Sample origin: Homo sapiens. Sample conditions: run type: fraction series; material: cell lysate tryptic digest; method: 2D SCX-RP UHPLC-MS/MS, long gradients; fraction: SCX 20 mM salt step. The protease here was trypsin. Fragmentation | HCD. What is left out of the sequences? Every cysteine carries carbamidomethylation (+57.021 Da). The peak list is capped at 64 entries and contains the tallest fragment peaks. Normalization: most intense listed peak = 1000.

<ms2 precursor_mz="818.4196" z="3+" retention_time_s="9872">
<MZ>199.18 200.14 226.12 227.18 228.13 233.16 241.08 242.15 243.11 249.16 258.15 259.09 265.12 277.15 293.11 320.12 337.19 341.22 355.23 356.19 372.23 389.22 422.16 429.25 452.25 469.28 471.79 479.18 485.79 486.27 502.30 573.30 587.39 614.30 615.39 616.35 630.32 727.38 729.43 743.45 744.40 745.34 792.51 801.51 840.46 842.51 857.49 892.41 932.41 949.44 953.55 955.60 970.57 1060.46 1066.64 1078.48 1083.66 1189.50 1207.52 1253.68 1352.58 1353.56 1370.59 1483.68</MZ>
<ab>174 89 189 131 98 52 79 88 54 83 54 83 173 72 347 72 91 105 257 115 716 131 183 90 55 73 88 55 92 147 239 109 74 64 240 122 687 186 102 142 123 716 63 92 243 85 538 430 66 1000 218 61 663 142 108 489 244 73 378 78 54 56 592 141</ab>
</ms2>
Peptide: LLQFIQNIIYEEGFDGSNPQK (firm, 99%)
Elemental formula: C112H169N27O35 | Theoretical neutral mass: 2452.2274 Da | Share of listed intensity explained: 88% | Backbone bonds with an ion: 17 of 20 | Protein match: Elongator complex protein 4 (ELP4, Q96EB1) | Protein positions: 227-247 | Precursor neutral mass: 2452.237 Da | Stretches of unproven order: P19-K21
Assigned peaks:
  199.18 a2
  200.14 NI-CO internal
  226.12 PQ internal
  227.18 b2
  228.13 NI internal
  241.08 EE-H2O internal
  242.15 LQ internal
  243.11 QN internal
  249.16 IY-CO internal
  258.15 y2-NH3
  259.09 EE internal
  265.12 YE-CO internal
  277.15 IY internal
  293.11 YE internal
  320.12 GFD internal
  341.22 NII internal
  355.23 b3
  356.19 IQN internal
  372.23 y3
  389.22 LQF internal
  422.16 YEE internal
  469.28 IQNI internal
  479.18 YEEG internal
  486.27 y4
  502.30 b4
  573.30 y5
  587.39 a5
  615.39 b5
  630.32 y6
  743.45 b6
  745.34 y7
  840.46 b7-NH3
  857.49 b7
  892.41 y8
  932.41 y9-NH3
  949.44 y9
  953.55 b8-NH3
  970.57 b8
  1060.46 y10-H2O
  1066.64 b9-NH3
  1078.48 y10
  1083.66 b9
  1207.52 y11
  1352.58 y12-H2O
  1353.56 y12-NH3
  1370.59 y12
  1483.68 y13